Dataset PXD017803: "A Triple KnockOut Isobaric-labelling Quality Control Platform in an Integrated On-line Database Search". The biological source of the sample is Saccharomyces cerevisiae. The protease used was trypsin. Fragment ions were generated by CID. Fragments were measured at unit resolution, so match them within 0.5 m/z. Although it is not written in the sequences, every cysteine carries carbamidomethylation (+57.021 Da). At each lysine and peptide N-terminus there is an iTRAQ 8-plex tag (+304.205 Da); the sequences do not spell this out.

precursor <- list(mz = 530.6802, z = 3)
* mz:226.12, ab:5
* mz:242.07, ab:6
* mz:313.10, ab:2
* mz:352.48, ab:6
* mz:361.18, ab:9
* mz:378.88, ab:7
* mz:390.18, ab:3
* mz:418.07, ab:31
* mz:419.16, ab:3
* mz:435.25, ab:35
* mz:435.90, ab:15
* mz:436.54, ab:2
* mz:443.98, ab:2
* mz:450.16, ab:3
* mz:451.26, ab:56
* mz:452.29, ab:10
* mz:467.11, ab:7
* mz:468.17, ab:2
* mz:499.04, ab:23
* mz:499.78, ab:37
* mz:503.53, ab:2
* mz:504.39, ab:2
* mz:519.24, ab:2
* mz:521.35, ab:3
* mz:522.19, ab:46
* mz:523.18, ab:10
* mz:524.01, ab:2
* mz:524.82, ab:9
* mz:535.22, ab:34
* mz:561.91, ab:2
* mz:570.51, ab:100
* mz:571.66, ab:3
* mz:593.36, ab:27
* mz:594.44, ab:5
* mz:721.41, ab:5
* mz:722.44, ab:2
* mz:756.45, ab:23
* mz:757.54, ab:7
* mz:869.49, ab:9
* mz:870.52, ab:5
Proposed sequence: ILPQLQAAK (99%)
Formula: C59[13C]14H128N18[15N]2O18
Matched intensity: 85%
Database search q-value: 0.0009
Source protein: Branched-chain-amino-acid aminotransferase, mitochondrial (BAT1, P38891)
Taxon: Saccharomyces cerevisiae
Annotated peaks:
570.51: b8++
451.26: y1+
522.19: y2+
499.78: b6++
435.25: b5++
535.22: b7++
418.07: y5++
593.36: y3+
756.45: b4+
452.29: y1+ 13C
523.18: y2+ 13C
869.49: b5+
524.82: p-H2O+++
361.18: y4++
378.88: b4++
757.54: b4+ 13C
594.44: y3+ 13C
870.52: b5+ 13C
226.12: y1++
721.41: y4+
390.18: a1+
504.39: y2-H2O+
722.44: y4+ 13C